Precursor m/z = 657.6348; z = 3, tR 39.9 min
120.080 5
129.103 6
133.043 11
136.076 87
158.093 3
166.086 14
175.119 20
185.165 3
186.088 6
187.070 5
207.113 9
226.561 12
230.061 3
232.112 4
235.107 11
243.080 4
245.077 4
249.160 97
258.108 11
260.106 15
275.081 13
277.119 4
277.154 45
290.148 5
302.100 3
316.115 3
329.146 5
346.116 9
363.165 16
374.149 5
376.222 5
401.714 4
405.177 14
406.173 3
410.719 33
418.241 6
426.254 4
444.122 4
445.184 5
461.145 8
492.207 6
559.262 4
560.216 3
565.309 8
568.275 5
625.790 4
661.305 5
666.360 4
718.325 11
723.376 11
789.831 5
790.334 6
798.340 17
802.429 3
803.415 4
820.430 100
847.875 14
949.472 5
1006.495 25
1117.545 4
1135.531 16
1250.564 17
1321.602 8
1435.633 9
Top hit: YIVC[Carbamidomethyl]NADEGEPGTFKDR, 99%
Mods: carbamidomethylation on C4
Elemental formula: C84H127N23O30S
Calculated mass: 1969.8840 Da
Mass error: -0.7 ppm
Cleavages seen: 15 of 16
Observed mass: 1969.883 Da
Explained peaks: 120.080 imm. F; 133.043 imm. C(cam); 136.076 imm. Y; 158.093 y1-NH3; 175.119 y1; 186.088 int NA; 187.070 int AD; 232.112 int VC[Carbamidomethyl]-CO; 245.077 int DE; 249.160 a2; 260.106 int VC[Carbamidomethyl]; 275.081 int C[Carbamidomethyl]N; 277.154 b2; 290.148 y2; 302.100 int DEG; 316.115 int ADE; 346.116 int C[Carbamidomethyl]NA; 374.149 int VC[Carbamidomethyl]N; 376.222 b3; 401.714 y7-H2O++; 410.719 y7++; 418.241 y3; 445.184 int VC[Carbamidomethyl]NA; 461.145 int C[Carbamidomethyl]NAD; 559.262 y10-H2O++; 565.309 y4; 568.275 y10++; 625.790 y11++; 661.305 y12++; 666.360 y5; 718.325 y13++; 723.376 y6; 789.831 y14-NH3++; 790.334 y14-NH3++ M+1; 798.340 y14++; 820.430 y7; 847.875 y15++; 949.472 y8; 1006.495 y9; 1135.531 y10; 1250.564 y11; 1321.602 y12; 1435.633 y13

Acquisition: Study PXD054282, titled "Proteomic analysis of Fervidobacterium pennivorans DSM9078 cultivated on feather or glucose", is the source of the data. The sample was taken from Fervidobacterium pennivorans DSM 9078. Sample details: strain: DSM 9078; genome: CP003260. The digestion used trypsin. Spectra from Orbitrap Exploris 480.